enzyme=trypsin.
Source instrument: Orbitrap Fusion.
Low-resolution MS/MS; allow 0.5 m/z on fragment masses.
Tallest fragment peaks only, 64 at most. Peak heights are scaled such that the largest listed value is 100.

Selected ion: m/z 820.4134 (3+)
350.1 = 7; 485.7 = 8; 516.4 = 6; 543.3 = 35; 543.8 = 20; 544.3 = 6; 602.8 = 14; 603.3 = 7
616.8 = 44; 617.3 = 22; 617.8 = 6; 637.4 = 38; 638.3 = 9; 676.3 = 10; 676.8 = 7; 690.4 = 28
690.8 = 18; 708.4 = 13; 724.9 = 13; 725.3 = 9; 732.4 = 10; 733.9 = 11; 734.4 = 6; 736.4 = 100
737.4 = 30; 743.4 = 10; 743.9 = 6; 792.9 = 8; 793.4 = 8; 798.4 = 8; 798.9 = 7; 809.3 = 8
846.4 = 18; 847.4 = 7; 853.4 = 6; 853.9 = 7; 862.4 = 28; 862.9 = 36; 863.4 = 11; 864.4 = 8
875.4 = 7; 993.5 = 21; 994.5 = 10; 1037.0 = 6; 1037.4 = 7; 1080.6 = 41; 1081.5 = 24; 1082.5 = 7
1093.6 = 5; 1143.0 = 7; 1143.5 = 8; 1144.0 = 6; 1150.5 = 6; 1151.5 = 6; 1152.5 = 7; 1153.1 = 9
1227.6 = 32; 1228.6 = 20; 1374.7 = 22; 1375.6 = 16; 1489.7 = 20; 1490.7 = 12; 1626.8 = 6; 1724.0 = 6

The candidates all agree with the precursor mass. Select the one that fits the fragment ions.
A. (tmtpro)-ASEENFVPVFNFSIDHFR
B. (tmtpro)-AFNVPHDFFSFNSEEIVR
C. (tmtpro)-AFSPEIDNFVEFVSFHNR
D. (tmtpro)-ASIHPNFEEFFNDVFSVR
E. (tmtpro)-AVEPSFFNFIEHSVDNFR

Answer: B

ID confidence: firm, 99%
Annotation: b6 2+ (485.7), y4 (516.4), b7 2+ (543.8), b8 2+ (616.8), b3 (637.4), b3 isotope (638.3), b9 2+ (690.4), a4 (708.4), b10-H2O 2+ (724.9), y6 (732.4), b10 2+ (733.9), b4 (736.4), b4 isotope (737.4), b11-H2O 2+ (798.4), y7 (846.4), y7 isotope (847.4), y14-H2O 2+ (853.4), y14 2+ (862.9), y8 (993.5), y8 isotope (994.5), b15 2+ (1037.0), y9 (1080.6), y9 isotope (1081.5), b16 2+ (1093.6), b17 2+ (1143.5), y10 (1227.6), y10 isotope (1228.6), y11 (1374.7), y11 isotope (1375.6), y12 (1489.7), y12 isotope (1490.7), y13 (1626.8), y14 (1724.0)